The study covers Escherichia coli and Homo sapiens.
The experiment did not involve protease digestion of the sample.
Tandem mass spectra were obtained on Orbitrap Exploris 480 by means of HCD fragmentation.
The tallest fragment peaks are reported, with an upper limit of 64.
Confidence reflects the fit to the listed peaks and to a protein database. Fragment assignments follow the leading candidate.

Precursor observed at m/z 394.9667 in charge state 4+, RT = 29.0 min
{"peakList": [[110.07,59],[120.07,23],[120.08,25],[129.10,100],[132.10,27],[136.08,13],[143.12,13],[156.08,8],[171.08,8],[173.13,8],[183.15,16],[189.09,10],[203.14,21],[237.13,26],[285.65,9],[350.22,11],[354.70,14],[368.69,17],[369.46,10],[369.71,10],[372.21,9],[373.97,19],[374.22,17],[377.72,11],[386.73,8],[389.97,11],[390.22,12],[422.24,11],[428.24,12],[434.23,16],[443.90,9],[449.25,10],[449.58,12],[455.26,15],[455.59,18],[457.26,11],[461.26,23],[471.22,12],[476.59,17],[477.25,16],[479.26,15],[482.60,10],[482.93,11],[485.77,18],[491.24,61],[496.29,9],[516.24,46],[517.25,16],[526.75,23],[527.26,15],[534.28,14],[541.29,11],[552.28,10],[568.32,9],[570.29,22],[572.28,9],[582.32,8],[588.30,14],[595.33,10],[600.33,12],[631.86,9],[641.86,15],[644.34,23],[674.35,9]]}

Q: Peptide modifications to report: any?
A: No, none.

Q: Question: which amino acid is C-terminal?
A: D (aspartate).

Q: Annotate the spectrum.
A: 110.07 is imm. H, 237.13 is b2, 350.22 is b3, 372.21 is y6²⁺, 457.26 is y8²⁺, 479.26 is b4, 485.77 is y9²⁺, 516.24 is y4, 541.29 is y10-NH3²⁺, 644.34 is y5

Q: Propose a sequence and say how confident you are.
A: VHIEQGGLVKPERD, very strong

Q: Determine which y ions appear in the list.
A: y4, y5, y6, y8 and y9.

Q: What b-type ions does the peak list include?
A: b2, b3 and b4.

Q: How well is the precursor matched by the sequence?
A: The error is +0.5 ppm relative to the theoretical m/z of 394.9665.

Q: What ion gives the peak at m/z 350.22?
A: m/z: 350.22 | Ion: b3 | Description: the first 3 residues (VHI), charge 1+